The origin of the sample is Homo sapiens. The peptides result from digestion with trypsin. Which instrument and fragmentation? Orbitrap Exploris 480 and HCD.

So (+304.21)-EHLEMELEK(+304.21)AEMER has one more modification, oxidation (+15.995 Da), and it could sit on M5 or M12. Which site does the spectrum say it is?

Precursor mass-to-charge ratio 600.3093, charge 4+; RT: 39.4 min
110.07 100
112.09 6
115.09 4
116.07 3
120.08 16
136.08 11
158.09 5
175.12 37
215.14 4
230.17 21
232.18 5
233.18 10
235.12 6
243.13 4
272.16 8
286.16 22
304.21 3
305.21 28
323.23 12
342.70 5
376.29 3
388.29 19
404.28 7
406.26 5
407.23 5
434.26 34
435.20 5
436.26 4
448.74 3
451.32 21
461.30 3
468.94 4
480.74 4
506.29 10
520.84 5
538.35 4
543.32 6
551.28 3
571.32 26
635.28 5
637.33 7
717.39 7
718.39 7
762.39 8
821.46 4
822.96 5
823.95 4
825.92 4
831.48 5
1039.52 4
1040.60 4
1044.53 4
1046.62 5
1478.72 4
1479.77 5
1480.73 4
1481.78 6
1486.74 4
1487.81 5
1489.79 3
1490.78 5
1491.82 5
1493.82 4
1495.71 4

The modified site is M5, giving (+304.21)-EHLEM(+15.99)ELEK(+304.21)AEMER. For y3 at 435.20, b5 2+ at 480.74 and y5 at 635.28, M5 gives a match and placement on M12 gives none.

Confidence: 0.99
Ions assigned:
Imm-H 110.07
Imm-R-NH3 112.09
y1-NH3 158.09
y1 175.12
int. LE-CO 215.14
int. LE 243.13
b2 2+ 286.16
cleaved tag 305.21
b3 2+ 342.70
a1 406.26
b4 2+ 407.23
b1 434.26
y3 435.20
b5 2+ 480.74
a2 543.32
b2 571.32
y5 635.28
b12-NH3 2+ 1039.52